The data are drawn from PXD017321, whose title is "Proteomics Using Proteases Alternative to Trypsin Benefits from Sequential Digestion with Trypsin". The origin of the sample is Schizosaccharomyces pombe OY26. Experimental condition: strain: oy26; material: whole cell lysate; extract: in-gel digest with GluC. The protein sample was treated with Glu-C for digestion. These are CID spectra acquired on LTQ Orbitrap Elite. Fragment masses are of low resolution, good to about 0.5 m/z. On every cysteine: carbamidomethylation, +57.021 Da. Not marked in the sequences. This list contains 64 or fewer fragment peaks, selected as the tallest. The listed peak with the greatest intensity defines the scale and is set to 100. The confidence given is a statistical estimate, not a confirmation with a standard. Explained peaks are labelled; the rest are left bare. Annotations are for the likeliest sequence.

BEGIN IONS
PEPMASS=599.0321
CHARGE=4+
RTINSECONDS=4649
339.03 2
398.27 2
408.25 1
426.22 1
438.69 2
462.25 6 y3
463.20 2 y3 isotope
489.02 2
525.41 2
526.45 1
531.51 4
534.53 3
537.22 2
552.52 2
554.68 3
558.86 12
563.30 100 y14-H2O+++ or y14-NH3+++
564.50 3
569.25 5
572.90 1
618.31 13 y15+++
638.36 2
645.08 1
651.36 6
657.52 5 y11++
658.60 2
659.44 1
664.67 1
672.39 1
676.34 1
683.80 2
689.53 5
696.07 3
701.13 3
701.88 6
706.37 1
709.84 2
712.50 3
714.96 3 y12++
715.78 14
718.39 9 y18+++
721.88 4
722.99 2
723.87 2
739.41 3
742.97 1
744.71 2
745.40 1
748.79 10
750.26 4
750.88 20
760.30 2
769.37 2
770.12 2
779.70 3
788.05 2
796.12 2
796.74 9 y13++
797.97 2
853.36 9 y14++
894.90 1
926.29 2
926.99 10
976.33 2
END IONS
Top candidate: SGPSNVFLYDHAEGDKVDWKE (high)
Elemental formula: C107H153N27O36; Calculated mass: 2392.0972 Da; Matched intensity: 46%; Protein: Putative nucleosome assembly protein C364.06 (SPCC364.06, O59797); Protein positions: 233-253; Precursor neutral mass: 2392.099 Da